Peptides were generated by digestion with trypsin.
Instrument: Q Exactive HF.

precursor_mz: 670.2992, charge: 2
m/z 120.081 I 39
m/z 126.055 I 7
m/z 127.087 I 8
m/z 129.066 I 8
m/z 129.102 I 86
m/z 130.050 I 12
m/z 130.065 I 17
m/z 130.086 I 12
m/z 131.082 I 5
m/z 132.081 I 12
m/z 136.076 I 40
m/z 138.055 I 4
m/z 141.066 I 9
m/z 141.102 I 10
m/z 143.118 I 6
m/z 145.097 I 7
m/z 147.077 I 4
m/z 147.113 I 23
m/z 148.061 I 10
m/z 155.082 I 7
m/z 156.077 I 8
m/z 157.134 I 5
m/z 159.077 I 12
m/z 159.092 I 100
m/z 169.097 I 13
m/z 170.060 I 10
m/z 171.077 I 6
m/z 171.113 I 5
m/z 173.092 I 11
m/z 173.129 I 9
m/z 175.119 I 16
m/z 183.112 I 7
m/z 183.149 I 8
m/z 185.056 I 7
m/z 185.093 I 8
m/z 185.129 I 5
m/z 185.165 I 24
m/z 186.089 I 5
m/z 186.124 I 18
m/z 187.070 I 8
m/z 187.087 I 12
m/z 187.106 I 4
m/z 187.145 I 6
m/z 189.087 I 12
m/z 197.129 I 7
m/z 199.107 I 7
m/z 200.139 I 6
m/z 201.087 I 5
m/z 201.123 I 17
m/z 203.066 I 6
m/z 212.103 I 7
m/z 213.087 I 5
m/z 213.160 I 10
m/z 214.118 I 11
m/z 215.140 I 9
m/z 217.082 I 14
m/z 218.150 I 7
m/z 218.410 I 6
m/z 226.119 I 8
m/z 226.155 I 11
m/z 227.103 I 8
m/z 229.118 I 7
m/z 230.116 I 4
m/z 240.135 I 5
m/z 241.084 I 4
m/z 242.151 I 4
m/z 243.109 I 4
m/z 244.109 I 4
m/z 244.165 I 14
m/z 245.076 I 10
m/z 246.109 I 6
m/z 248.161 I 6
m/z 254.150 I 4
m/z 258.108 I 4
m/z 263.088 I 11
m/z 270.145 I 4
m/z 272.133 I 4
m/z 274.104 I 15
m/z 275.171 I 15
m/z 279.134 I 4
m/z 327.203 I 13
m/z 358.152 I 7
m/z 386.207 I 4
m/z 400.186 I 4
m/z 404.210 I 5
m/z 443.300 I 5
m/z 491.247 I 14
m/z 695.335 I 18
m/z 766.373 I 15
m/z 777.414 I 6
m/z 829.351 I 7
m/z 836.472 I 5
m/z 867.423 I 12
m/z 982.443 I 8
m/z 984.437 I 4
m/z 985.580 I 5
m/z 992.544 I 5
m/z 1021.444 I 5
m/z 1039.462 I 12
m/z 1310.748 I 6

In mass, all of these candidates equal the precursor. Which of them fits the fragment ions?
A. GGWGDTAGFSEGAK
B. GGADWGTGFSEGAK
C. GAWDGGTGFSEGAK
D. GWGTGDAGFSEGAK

A; GGWGDTAGFSEGAK. In terms of matched b and y ions, the counts are 11 for A, 7 for B, 7 for C and 9 for D.

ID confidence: 99%
Fragment assignments: immonium W = 159.092; y1-H2O = 129.102; immonium F = 120.081; y1 = 147.113; y7 = 695.335; y2-NH3 = 201.123; y3 = 275.171; internal-GDT = 274.104; y8 = 766.373; y5 = 491.247; y9 = 867.423; y11 = 1039.462; y1-NH3 = 130.086; y10 = 982.443; y2 = 218.150; b4 = 358.152; y2-H2O = 200.139; y4 = 404.210; y11-H2O = 1021.444; y4-H2O = 386.207; internal-EGA = 258.108